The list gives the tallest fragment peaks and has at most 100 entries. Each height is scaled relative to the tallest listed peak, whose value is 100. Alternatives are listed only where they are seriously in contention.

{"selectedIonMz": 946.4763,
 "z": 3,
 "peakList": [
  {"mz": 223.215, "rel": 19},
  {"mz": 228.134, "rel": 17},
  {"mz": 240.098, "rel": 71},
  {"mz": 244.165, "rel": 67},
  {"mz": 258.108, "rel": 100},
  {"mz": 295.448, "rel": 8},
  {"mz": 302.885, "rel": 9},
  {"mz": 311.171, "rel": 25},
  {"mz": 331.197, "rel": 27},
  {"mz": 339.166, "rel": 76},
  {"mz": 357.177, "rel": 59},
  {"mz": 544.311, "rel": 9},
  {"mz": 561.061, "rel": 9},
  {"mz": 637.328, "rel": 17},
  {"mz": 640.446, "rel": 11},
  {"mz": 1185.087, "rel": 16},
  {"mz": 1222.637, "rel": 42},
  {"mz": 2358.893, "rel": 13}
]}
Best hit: EQVINAATEAAC(cam)MILHVDDIVAAASPK - 60%
Measured neutral mass: 2836.407 Da
Marked peaks:
244.17  y(2)
331.20  y(3)
544.31  y(6)
1222.64  y(12)
258.11  b(2)
357.18  b(3)
228.13  y(5)-H2O(2+)
240.10  b(2)-H2O
339.17  b(3)-H2O
637.33  b(6)-H2O

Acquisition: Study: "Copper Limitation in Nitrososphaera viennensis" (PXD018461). The analysed material came from Nitrososphaera viennensis EN76. The peptides come from proteins digested with trypsin. Data acquired on Q Exactive Plus. Fragment peaks have been charge-reduced to 1+ wherever their charge could be determined.